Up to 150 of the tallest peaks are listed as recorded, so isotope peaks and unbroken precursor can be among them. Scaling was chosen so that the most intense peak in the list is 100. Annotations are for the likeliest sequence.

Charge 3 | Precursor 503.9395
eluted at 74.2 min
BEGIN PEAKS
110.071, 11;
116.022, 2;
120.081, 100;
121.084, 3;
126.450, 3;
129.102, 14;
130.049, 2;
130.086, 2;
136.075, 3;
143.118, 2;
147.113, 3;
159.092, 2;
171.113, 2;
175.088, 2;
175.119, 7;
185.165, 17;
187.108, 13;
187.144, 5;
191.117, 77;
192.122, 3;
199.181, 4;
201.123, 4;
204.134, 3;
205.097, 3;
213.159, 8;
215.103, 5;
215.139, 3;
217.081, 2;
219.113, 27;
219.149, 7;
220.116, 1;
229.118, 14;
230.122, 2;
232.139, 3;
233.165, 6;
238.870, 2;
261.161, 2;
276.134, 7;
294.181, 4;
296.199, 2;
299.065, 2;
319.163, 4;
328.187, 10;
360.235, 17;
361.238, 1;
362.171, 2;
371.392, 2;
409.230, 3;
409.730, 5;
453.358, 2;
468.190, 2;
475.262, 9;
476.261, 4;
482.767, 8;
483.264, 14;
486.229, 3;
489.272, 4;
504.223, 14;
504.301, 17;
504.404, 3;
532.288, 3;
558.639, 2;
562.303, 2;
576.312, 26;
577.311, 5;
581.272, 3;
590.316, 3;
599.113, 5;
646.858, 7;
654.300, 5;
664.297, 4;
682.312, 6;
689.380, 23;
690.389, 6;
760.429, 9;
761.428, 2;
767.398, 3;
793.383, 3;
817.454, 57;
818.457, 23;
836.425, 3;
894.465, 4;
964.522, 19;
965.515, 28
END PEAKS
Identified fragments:
120.081	immonium F
121.084	immonium F 13C
129.102	y1-H2O
130.086	y1-NH3
147.113	y1
187.108	DV-CO internal
187.144	LT-CO internal
191.117	a2
192.122	a2 13C
201.123	LD-CO internal
205.097	FG internal
215.103	DV internal
215.139	LT internal
217.081	TD internal
219.113	b2
220.116	b2 13C
229.118	LD internal
230.122	LD internal 13C
233.165	FL-CO internal
261.161	FL internal
276.134	FGA internal
328.187	LDV internal
360.235	y3
361.238	y3 13C
362.171	DVF internal
409.230	y8^2+
475.262	y4
476.261	y4 13C
482.767	y9^2+
576.312	y5
577.311	y5 13C
760.429	y7
761.428	y7 13C
817.454	y8
818.457	y8 13C
964.522	y9
ID: AFLDVFGALTDGRK (very strong)
Calculated monoisotopic mass: 1508.7987 Da
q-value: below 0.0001
Source protein: Uncharacterized protein (SMACR_06519, A0A8S8ZCK5)
Taxon: Sordaria macrospora
Neutral mass: 1508.797 Da
Order taken from the database: A1-F2, L3-V5, A8-L9, G12-R13

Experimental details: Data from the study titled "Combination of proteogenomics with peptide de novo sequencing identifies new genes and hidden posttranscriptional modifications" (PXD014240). This sample is of Sordaria macrospora origin. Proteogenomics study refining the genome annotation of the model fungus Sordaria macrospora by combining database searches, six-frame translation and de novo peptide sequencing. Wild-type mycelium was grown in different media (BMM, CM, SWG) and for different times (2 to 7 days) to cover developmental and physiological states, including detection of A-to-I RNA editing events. Recorded for this sample: strain: R19027 (wild type); genotype: wild type; genome: PRJNA391581; material: mycelium; time: 7 days; medium: BMM liquid medium; method: trypsin digestion, pH 8. Enzyme: trypsin.